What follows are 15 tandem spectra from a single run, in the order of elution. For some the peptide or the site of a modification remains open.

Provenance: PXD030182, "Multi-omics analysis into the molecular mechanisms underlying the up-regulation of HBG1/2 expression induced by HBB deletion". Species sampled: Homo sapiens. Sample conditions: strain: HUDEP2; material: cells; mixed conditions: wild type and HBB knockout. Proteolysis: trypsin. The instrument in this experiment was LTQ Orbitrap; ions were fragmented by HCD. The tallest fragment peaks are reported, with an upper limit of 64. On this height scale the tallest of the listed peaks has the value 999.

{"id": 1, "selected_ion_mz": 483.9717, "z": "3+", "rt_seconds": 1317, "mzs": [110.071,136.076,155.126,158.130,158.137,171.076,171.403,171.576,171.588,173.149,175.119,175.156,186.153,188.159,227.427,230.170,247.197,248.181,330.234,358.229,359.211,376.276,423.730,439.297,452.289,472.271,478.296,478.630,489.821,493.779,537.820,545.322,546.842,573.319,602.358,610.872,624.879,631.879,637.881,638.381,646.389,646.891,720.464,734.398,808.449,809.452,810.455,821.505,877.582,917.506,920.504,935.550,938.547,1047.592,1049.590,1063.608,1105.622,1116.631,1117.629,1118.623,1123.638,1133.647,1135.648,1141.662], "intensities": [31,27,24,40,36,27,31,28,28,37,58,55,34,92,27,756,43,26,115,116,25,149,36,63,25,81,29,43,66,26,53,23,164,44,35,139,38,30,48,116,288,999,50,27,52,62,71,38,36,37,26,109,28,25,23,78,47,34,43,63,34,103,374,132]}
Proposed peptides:
#1 (+229.16)-QNTGSK(+229.16)K(+229.16) (confidence 90%)
Observed mass: 1448.893 Da
Peak labels: whole tag 230.170 | a(1) 330.234 | b(1) 358.229 | y(1) 376.276 | y(4)^2+ 439.297 | b(2) 472.271 | p-NH3^3+ 478.296 | p-NH3^3+ 13C 478.630 | y(5)^2+ 489.821 | b(6)^2+ 537.820 | a(3) 545.322 | y(6)^2+ 546.842 | b(3) 573.319 | y(4) 877.582

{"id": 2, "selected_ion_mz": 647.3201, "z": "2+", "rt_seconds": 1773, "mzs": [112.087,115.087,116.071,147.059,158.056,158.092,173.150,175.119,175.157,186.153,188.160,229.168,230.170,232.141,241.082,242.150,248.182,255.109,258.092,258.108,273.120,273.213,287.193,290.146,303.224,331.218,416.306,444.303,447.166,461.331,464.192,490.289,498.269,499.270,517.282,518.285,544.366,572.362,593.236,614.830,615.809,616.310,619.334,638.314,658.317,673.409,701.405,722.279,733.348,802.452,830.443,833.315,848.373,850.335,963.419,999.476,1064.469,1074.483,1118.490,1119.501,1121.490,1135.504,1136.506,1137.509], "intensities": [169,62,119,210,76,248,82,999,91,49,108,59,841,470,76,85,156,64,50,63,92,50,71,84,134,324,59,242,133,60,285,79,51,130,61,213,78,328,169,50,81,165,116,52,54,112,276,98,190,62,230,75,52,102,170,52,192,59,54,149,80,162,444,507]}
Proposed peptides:
#1 [+229.1629]-TLQEEC[+71.0371]DR (confidence 90%)
Protein: Mediator of RNA polymerase II transcription subunit 22 (MED22, Q15528) | Protein positions: 107-114 | Observed mass: 1292.626 Da
Peak labels: R-NH3 immonium 112.087 | y(1)-NH3 158.092 | y(1) 175.119 | whole tag 230.170 | LQ internal 242.150 | QE internal 258.108 | y(2)-NH3 273.120 | y(2) 290.146 | a(1) 303.224 | b(1) 331.218 | a(2) 416.306 | b(2) 444.303 | y(3)-NH3 447.166 | y(3) 464.192 | a(3) 544.366 | b(3) 572.362 | y(4) 593.236 | p-H2O^2+ 638.314 | a(4) 673.409 | b(4) 701.405 | y(5) 722.279 | a(5) 802.452 | b(5) 830.443 | y(6)-NH3 833.315 | y(6) 850.335 | y(7) 963.419

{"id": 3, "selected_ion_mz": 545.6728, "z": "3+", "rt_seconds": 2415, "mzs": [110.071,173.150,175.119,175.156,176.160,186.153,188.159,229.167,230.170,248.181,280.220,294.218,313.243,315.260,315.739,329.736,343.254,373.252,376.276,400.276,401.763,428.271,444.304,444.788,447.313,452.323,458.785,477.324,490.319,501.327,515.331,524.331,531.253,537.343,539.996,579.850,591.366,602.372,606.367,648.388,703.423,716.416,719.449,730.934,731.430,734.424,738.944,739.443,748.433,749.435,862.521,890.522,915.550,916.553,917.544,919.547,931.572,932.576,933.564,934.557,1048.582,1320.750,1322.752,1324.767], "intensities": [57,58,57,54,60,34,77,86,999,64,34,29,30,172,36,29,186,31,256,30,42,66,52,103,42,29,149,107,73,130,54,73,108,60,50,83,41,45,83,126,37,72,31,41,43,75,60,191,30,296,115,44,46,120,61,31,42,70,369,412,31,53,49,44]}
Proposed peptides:
#1 (+229.16)-K(+229.16)ALEEETK(+229.16) (confidence 90%)
Protein: Myosin-10 (MYH10, P35580) | Protein positions: 1181-1188 | Observed mass: 1633.997 Da
Peak labels: whole tag 230.170 | b(1)^2+ 294.218 | b(2)^2+ 329.736 | y(1) 376.276 | y(2) 477.324 | p-NH3^3+ 539.996 | b(6)^2+ 579.850 | y(3) 606.367 | y(7) 1048.582

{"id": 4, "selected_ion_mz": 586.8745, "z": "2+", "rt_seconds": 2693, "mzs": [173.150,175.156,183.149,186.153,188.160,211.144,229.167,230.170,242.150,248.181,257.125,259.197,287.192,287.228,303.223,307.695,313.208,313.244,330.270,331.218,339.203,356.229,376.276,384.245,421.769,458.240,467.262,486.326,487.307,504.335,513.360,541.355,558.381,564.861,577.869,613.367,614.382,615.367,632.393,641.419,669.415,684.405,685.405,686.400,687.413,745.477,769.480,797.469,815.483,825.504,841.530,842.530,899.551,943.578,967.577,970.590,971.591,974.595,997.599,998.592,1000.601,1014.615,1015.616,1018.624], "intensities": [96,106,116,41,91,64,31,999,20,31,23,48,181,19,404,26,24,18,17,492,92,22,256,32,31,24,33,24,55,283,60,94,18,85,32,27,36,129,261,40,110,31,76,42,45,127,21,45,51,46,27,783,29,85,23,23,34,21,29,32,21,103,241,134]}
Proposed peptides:
#1 (+229.16)-TPLAGQK(+229.16) (confidence 45%)
#2 something unlisted (confidence 55%)
Observed mass: 1171.734 Da
Peak labels: PL-CO internal 183.149 | PL internal 211.144 | whole tag 230.170 | LAG internal 242.150 | AGQ internal 257.125 | a(1) 303.223 | b(1) 331.218 | PLAG internal 339.203 | y(1) 376.276 | y(6)^2+ 421.769 | PLAGQ internal 467.262 | y(2)-H2O 486.326 | y(2)-NH3 487.307 | y(2) 504.335 | a(3) 513.360 | b(3) 541.355 | p-H2O^2+ 577.869 | y(4)-H2O 614.382 | y(4)-NH3 615.367 | y(4) 632.393 | a(5) 641.419 | b(5) 669.415 | y(5) 745.477 | a(6) 769.480 | b(6) 797.469 | y(6)-NH3 825.504 | y(6) 842.530

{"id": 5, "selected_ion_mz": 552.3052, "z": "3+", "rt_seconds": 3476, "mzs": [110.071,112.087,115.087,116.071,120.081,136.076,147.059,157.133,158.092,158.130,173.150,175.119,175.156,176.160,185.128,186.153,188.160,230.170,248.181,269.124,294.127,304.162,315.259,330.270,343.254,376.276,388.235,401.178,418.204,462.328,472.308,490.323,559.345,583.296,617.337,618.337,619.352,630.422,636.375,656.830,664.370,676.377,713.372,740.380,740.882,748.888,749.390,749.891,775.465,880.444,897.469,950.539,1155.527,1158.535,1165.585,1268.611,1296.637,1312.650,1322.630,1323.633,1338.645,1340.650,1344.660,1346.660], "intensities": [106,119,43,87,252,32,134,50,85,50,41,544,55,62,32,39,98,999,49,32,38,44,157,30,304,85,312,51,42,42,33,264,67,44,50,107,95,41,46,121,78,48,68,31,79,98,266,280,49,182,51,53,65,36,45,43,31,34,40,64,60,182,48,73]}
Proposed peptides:
#1 [+229.1629]-LFC[+71.0371]TDK[+229.1629]NER (confidence 90%)
Protein: Protein argonaute-2 (AGO2, Q9UKV8) | Protein positions: 715-723 | Observed mass: 1653.894 Da
Peak labels: R-NH3 immonium 112.087 | F immonium 120.081 | y(1)-NH3 158.092 | y(1) 175.119 | whole tag 230.170 | y(2) 304.162 | a(1) 315.259 | b(1) 343.254 | y(4)^2+ 388.235 | y(3)-NH3 401.178 | y(3) 418.204 | a(2) 462.328 | b(2)-H2O 472.308 | b(2) 490.323 | y(7)^2+ 583.296 | b(6)^2+ 619.352 | a(3) 636.375 | y(8)^2+ 656.830 | b(3) 664.370 | b(7)^2+ 676.377 | y(4) 775.465 | b(5) 880.444 | y(7) 1165.585 | y(8) 1312.650

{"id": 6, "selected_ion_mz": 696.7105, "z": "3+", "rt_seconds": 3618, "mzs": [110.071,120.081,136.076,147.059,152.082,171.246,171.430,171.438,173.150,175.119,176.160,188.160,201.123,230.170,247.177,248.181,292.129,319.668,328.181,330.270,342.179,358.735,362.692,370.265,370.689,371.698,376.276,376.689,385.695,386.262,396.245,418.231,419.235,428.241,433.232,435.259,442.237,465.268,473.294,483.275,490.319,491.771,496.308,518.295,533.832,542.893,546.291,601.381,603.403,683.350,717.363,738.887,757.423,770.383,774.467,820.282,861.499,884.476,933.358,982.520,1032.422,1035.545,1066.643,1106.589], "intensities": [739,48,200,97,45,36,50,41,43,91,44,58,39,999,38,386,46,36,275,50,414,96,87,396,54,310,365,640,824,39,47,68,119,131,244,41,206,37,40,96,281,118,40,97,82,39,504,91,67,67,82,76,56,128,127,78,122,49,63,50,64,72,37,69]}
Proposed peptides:
#1 [+229.1629]-MGQHSLVAC[+71.0371]SGNLNK[+229.1629] (confidence 90%)
Protein: Poly [ADP-ribose] polymerase 2 (PARP2, Q9UGN5) | Protein positions: 157-171 | Observed mass: 2087.110 Da
Peak labels: H immonium 110.071 | SL internal 201.123 | whole tag 230.170 | b(4)^2+ 342.179 | y(1) 376.276 | b(5)-H2O^2+ 376.689 | b(5)^2+ 385.695 | b(2) 418.231 | b(6)-H2O^2+ 433.232 | b(6)^2+ 442.237 | y(2)-NH3 473.294 | y(2) 490.319 | b(7)^2+ 491.771 | a(3) 518.295 | b(3) 546.291 | y(3) 603.403 | b(4) 683.350 | b(5) 770.383 | y(5) 774.467 | y(6) 861.499 | y(7) 1035.545 | y(8) 1106.589

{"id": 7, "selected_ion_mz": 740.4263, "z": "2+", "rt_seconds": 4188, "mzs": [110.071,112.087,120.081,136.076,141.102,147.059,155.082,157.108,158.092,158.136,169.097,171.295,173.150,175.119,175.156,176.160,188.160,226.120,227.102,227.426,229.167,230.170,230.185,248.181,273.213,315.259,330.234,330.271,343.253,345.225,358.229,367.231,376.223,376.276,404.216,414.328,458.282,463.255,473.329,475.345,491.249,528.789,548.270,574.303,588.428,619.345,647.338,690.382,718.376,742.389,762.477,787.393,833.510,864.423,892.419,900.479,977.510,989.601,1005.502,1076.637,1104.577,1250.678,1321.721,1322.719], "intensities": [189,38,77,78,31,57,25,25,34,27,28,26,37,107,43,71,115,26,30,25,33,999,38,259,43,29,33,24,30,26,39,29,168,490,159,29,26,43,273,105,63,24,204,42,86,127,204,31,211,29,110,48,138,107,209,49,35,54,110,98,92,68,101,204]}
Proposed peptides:
#1 [+229.1629]-C[+71.0371]SGVAC[+71.0371]LVK[+229.1629] (confidence 90%)
Protein: Actin nucleation-promoting factor WASL (WASL, O00401) | Protein positions: 61-69 | Observed mass: 1478.838 Da
Peak labels: whole tag 230.170 | a(1) 376.223 | y(1) 376.276 | b(1) 404.216 | y(6)-NH3^2+ 458.282 | a(2) 463.255 | y(2) 475.345 | b(2) 491.249 | b(3) 548.270 | y(3) 588.428 | a(4) 619.345 | b(4) 647.338 | a(5) 690.382 | b(5) 718.376 | y(4) 762.477 | y(5) 833.510 | a(6) 864.423 | b(6) 892.419 | a(7) 977.510 | y(7) 989.601 | b(7) 1005.502 | y(8) 1076.637 | b(8) 1104.577

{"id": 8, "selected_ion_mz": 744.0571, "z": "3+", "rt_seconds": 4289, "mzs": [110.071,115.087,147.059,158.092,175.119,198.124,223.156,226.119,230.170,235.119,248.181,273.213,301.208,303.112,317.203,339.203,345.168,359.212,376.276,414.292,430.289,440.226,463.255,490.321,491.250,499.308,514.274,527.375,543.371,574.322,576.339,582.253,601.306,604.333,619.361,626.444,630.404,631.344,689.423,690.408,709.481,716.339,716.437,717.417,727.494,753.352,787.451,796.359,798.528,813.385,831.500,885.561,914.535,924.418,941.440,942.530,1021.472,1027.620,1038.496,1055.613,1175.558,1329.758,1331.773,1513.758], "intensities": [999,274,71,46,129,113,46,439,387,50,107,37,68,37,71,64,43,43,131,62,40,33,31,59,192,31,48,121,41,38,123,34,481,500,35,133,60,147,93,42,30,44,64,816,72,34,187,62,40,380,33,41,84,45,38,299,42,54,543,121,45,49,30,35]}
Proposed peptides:
#1 [+229.1629]-SC[+71.0371]LLPQLHPQPDSGPQGR (confidence 90%)
Protein: Geranylgeranyl transferase type-2 subunit alpha (RABGGTA, Q92696) | Protein positions: 185-202 | Observed mass: 2229.149 Da
Peak labels: H immonium 110.071 | y(1)-NH3 158.092 | y(1) 175.119 | PQ-CO internal 198.124 | PQ internal 226.119 | whole tag 230.170 | HP internal 235.119 | b(1) 317.203 | LPQ internal 339.203 | y(4)-NH3 440.226 | a(2) 463.255 | b(2) 491.250 | y(5) 514.274 | a(3) 576.339 | PQPDSG internal 582.253 | y(6) 601.306 | b(3) 604.333 | a(4) 689.423 | y(7) 716.339 | b(4) 717.417 | y(8)-NH3 796.359 | y(8) 813.385 | a(6) 914.535 | y(9)-NH3 924.418 | y(9) 941.440 | b(6) 942.530 | y(10)-NH3 1021.472 | a(7) 1027.620 | y(10) 1038.496 | b(7) 1055.613 | y(11) 1175.558 | y(14) 1513.758

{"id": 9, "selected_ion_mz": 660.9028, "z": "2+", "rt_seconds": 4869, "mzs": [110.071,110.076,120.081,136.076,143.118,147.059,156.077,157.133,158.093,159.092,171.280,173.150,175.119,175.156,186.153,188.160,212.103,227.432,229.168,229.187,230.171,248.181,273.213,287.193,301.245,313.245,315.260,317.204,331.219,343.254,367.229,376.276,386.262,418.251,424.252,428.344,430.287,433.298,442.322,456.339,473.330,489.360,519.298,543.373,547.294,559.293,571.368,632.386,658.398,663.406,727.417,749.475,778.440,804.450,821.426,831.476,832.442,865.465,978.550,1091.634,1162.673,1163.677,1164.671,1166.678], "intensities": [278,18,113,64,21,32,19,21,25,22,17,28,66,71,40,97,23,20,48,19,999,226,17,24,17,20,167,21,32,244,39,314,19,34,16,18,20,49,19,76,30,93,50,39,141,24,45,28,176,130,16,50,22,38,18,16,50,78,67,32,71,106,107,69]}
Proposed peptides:
#1 [+229.1629]-LLSDC[+71.0371]LK[+229.1629] (confidence 90%)
Protein: Serine/threonine-protein kinase A-Raf (ARAF, P10398) | Protein positions: 545-551 | Observed mass: 1319.791 Da
Peak labels: whole tag 230.171 | a(1) 315.260 | b(1) 343.254 | y(1) 376.276 | a(2) 428.344 | b(2) 456.339 | y(2) 489.360 | b(3) 543.373 | b(4) 658.398 | y(3) 663.406 | y(4) 778.440 | a(5) 804.450 | b(5) 832.442 | y(5) 865.465 | y(6) 978.550

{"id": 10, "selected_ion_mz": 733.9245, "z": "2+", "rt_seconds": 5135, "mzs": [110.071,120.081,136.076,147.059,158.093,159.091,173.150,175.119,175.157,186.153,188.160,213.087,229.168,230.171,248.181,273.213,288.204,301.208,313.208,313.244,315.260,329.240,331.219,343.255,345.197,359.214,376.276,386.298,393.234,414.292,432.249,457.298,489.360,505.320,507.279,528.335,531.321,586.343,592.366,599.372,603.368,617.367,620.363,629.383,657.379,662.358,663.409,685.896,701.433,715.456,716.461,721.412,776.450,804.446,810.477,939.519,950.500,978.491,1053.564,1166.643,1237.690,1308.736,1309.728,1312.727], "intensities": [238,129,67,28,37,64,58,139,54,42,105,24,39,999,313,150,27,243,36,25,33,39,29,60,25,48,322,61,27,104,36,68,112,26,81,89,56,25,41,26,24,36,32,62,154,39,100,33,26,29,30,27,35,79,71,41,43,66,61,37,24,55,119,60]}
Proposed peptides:
#1 [+229.1629]-AINEFC[+71.0371]LK[+229.1629] (confidence 90%)
Protein: Proton-coupled zinc antiporter SLC30A9, mitochondrial (SLC30A9, Q6PML9) | Protein positions: 136-143 | Observed mass: 1465.834 Da
Peak labels: F immonium 120.081 | whole tag 230.171 | a(1) 273.213 | b(1) 301.208 | y(1) 376.276 | a(2) 386.298 | b(2) 414.292 | y(2) 489.360 | b(3) 528.335 | a(4) 629.383 | b(4) 657.379 | y(3) 663.409 | a(5) 776.450 | b(5) 804.446 | y(4) 810.477 | y(5) 939.519 | a(6) 950.500 | b(6) 978.491 | y(6) 1053.564 | y(7) 1166.643

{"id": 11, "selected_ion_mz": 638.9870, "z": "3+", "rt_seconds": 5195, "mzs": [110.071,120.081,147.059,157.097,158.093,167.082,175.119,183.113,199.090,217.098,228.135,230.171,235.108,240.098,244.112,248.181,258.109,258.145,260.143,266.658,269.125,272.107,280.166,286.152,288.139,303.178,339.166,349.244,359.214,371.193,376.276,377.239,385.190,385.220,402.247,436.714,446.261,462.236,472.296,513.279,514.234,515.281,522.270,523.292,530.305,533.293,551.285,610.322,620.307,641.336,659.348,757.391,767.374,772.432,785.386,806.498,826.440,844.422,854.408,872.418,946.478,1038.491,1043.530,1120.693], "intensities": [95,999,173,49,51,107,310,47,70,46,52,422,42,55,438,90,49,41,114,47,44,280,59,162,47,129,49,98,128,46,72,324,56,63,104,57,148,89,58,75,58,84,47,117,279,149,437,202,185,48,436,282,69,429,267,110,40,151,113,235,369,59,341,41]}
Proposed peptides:
#1 [+229.1629]-FC[+71.0371]SFSPC[+71.0371]IEQVQR (confidence 90%)
Protein: tRNA (adenine(58)-N(1))-methyltransferase catalytic subunit TRMT61A (TRMT61A, Q96FX7) | Protein positions: 203-215 | Observed mass: 1913.939 Da
Peak labels: F immonium 120.081 | y(1)-NH3 158.093 | y(1) 175.119 | SF-H2O internal 217.098 | QV internal 228.135 | whole tag 230.171 | SF internal 235.108 | EQ-H2O internal 240.098 | PC[+71.0371]-CO internal 244.112 | EQ internal 258.109 | C[+71.0371]I-CO internal 260.143 | PC[+71.0371] internal 272.107 | y(2)-NH3 286.152 | C[+71.0371]I internal 288.139 | y(2) 303.178 | a(1) 349.244 | IEQ internal 371.193 | b(1) 377.239 | PC[+71.0371]I internal 385.190 | y(3)-NH3 385.220 | y(3) 402.247 | y(4)-NH3 513.279 | PC[+71.0371]IE internal 514.234 | y(8)^2+ 522.270 | a(2) 523.292 | y(4) 530.305 | b(2) 551.285 | a(3) 610.322 | b(3)-H2O 620.307 | y(5)-H2O 641.336 | y(5) 659.348 | a(4) 757.391 | b(4)-H2O 767.374 | y(6) 772.432 | b(4) 785.386 | a(5) 844.422 | b(5)-H2O 854.408 | b(5) 872.418 | y(7) 946.478 | y(8) 1043.530

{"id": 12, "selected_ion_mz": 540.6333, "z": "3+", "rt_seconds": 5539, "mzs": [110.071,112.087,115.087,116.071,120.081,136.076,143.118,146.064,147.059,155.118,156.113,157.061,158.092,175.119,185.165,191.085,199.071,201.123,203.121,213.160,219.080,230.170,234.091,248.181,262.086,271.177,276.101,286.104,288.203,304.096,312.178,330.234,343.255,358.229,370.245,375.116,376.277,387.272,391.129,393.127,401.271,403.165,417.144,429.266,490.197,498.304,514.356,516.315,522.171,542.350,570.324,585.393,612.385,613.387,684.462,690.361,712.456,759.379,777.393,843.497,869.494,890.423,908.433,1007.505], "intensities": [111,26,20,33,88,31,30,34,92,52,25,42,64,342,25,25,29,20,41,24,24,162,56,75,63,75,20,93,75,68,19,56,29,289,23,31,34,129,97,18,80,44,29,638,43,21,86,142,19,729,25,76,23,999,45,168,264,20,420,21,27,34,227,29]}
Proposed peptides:
#1 [+229.1629]-QALAVMSC[+71.0371]EVLR (confidence 90%)
Protein: Coronin-7 (CORO7, P57737) | Protein positions: 318-329 | Observed mass: 1618.878 Da
Peak labels: R-NH3 immonium 112.087 | y(1)-NH3 158.092 | y(1) 175.119 | VL-CO internal 185.165 | MS-CO internal 191.085 | VL internal 213.160 | MS internal 219.080 | whole tag 230.170 | SC[+71.0371]-CO internal 234.091 | SC[+71.0371] internal 262.086 | y(2)-NH3 271.177 | C[+71.0371]E-CO internal 276.101 | y(2) 288.203 | C[+71.0371]E internal 304.096 | a(1) 330.234 | b(1) 358.229 | y(3)-NH3 370.245 | MSC[+71.0371]-H2O internal 375.116 | y(3) 387.272 | SC[+71.0371]E internal 391.129 | MSC[+71.0371] internal 393.127 | a(2) 401.271 | C[+71.0371]EV internal 403.165 | b(2) 429.266 | SC[+71.0371]EV internal 490.197 | y(4)-H2O 498.304 | a(3) 514.356 | y(4) 516.315 | MSC[+71.0371]E internal 522.171 | b(3) 542.350 | a(4) 585.393 | b(4) 613.387 | a(5) 684.462 | y(5) 690.361 | b(5) 712.456 | y(6)-H2O 759.379 | y(6) 777.393 | b(6) 843.497 | y(7)-H2O 890.423 | y(7) 908.433 | y(8) 1007.505

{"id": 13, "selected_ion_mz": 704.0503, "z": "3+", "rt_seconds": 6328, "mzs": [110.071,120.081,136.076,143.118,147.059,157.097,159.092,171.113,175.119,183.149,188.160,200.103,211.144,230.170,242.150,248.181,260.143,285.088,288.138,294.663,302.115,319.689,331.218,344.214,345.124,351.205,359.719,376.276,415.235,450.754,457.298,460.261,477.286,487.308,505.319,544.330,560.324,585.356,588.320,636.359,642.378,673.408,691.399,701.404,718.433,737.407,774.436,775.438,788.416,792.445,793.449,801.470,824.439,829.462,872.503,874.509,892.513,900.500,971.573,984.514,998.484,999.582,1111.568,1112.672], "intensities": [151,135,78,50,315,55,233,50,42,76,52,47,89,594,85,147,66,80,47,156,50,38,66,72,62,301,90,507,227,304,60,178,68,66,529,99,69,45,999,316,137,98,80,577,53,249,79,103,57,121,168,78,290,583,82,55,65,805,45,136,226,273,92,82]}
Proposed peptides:
#1 [+229.1629]-TEQLQAVLC[+71.0371]STMEK[+229.1629] (confidence 90%)
Protein: WD repeat-containing protein 18 (WDR18, Q9BV38) | Protein positions: 376-389 | Observed mass: 2109.129 Da
Peak labels: AV-CO internal 143.118 | AV internal 171.113 | QA internal 200.103 | whole tag 230.170 | QL internal 242.150 | LC[+71.0371]-CO internal 260.143 | LC[+71.0371] internal 288.138 | b(1) 331.218 | y(1) 376.276 | b(2) 460.261 | y(2)-H2O 487.308 | y(2) 505.319 | a(3) 560.324 | b(3) 588.320 | y(3) 636.359 | a(4) 673.408 | b(4) 701.404 | y(4) 737.407 | a(5) 801.470 | y(5) 824.439 | b(5) 829.462 | a(6) 872.503 | b(6) 900.500 | y(6) 998.484 | y(7) 1111.568

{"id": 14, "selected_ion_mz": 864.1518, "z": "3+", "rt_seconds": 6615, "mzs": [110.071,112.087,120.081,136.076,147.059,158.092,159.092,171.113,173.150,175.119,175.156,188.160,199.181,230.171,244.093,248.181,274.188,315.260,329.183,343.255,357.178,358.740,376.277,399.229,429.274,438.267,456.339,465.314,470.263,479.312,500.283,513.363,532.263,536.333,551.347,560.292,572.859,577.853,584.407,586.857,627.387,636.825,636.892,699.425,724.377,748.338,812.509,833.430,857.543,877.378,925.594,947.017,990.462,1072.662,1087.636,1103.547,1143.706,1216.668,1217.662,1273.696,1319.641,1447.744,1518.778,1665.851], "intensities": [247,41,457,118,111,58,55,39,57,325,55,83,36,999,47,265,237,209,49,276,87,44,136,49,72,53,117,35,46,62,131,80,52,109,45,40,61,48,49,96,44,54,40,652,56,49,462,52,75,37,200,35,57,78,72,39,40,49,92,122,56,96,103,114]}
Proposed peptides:
#1 [+229.1629]-ILGADLIFAC[+71.0371]GETEK[+229.1629]PEVR (confidence 90%)
Protein: Microtubule-actin cross-linking factor 1, isoforms 6/7 (MACF1, O94854) | Protein positions: 2193-2211 | Observed mass: 2589.434 Da
Peak labels: R-NH3 immonium 112.087 | F immonium 120.081 | y(1)-NH3 158.092 | LG internal 171.113 | y(1) 175.119 | whole tag 230.171 | GAD internal 244.093 | y(2) 274.188 | a(1) 315.260 | b(1) 343.255 | LGAD internal 357.178 | y(5)^2+ 429.274 | b(2) 456.339 | y(4) 500.283 | b(3) 513.363 | b(5) 699.425 | y(10)^2+ 724.377 | b(6) 812.509 | y(12)^2+ 833.430 | y(5) 857.543 | b(7) 925.594 | b(8) 1072.662 | y(7) 1087.636 | b(9) 1143.706 | y(8) 1216.668 | y(9) 1273.696 | y(10) 1447.744 | y(11) 1518.778 | y(12) 1665.851

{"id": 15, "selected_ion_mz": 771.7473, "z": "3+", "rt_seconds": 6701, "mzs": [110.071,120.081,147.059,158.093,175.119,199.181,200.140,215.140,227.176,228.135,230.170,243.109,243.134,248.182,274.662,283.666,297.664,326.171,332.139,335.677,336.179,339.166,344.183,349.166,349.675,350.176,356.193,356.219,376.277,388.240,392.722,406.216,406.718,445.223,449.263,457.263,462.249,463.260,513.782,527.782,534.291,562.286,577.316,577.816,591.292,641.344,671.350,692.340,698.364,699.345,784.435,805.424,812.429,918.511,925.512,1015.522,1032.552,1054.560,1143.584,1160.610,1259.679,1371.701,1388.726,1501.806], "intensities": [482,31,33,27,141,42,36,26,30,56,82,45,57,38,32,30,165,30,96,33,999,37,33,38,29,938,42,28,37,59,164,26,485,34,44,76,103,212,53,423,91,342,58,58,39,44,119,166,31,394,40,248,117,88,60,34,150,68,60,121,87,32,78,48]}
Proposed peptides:
#1 [+229.1629]-TGC[+71.0371]HLLEVQNIITELC[+71.0371]R (confidence 90%)
Protein: Rapamycin-insensitive companion of mTOR (RICTOR, Q6R327) | Protein positions: 891-907 | Observed mass: 2312.220 Da
Peak labels: H immonium 110.071 | y(1)-NH3 158.093 | y(1) 175.119 | LL-CO internal 199.181 | VQ-CO internal 200.140 | IT internal 215.140 | LL internal 227.176 | VQ internal 228.135 | whole tag 230.170 | QN internal 243.109 | LE internal 243.134 | ITE-H2O internal 326.171 | y(2)-NH3 332.139 | ITE internal 344.183 | y(2) 349.166 | b(4)^2+ 350.176 | QNI internal 356.193 | LLE internal 356.219 | b(2) 388.240 | b(5)^2+ 406.718 | y(3)-NH3 445.223 | IITE internal 457.263 | y(3) 462.249 | b(6)^2+ 463.260 | b(7)^2+ 527.782 | a(3) 534.291 | b(3) 562.286 | b(8)^2+ 577.316 | b(8)^2+ 13C 577.816 | y(4) 591.292 | b(9)^2+ 641.344 | a(4) 671.350 | y(5) 692.340 | b(10)^2+ 698.364 | b(4) 699.345 | a(5) 784.435 | y(6) 805.424 | b(5) 812.429 | y(7) 918.511 | b(6) 925.512 | y(8)-NH3 1015.522 | y(8) 1032.552 | b(7) 1054.560 | y(9)-NH3 1143.584 | y(9) 1160.610 | y(10) 1259.679 | y(11)-NH3 1371.701 | y(11) 1388.726 | y(12) 1501.806